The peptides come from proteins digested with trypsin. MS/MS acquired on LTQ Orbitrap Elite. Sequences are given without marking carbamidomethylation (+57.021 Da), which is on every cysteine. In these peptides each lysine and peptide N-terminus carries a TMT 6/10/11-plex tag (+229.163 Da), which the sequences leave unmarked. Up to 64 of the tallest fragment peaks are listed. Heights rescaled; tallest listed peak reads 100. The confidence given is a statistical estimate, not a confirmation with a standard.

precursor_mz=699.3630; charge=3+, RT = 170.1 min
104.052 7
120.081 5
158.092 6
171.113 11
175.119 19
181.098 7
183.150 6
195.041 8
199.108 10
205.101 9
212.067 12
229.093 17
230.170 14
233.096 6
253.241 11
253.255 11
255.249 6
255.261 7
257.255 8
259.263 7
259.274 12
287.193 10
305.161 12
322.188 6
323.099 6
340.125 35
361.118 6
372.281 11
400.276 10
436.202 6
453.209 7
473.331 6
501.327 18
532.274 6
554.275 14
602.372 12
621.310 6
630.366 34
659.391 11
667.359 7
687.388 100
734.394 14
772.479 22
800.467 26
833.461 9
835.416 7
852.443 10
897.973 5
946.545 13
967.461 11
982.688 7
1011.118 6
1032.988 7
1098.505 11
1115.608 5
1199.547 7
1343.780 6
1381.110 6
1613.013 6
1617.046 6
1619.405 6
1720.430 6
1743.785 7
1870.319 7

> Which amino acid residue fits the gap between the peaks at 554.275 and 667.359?
The gap is 113.084, which matches leucine or isoleucine (L/I), residue mass 113.084.

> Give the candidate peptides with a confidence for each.
1. GITEGLPTMDNAITMFR, probability 99%

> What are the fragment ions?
{"imm(M)": 104.052, "imm(F)": 120.081, "y1-NH3": 158.092, "internal GL": 171.113, "y1": 175.119, "internal PT-H2O": 181.098, "internal PT": 199.108, "internal TM-CO": 205.101, "tag ion": 230.170, "internal TM": 233.096, "b1": 287.193, "y2-NH3": 305.161, "y2": 322.188, "internal MDN": 361.118, "a2": 372.281, "b2": 400.276, "y3-NH3": 436.202, "a3": 473.331, "b3": 501.327, "y4": 554.275, "a4": 602.372, "b4": 630.366, "a5": 659.391, "y5": 667.359, "b5": 687.388, "a6": 772.479, "b6": 800.467, "y7-NH3": 835.416, "y7": 852.443, "y8": 967.461, "y9": 1098.505, "y10": 1199.547}

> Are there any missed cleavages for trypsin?
Zero.

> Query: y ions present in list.
y1, y2, y4, y5, y7, y8, y9 and y10.

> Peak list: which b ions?
b1, b2, b3, b4, b5 and b6.

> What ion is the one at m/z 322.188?
The peak at m/z 322.188 is y2: the last 2 residues (FR), charge 1+.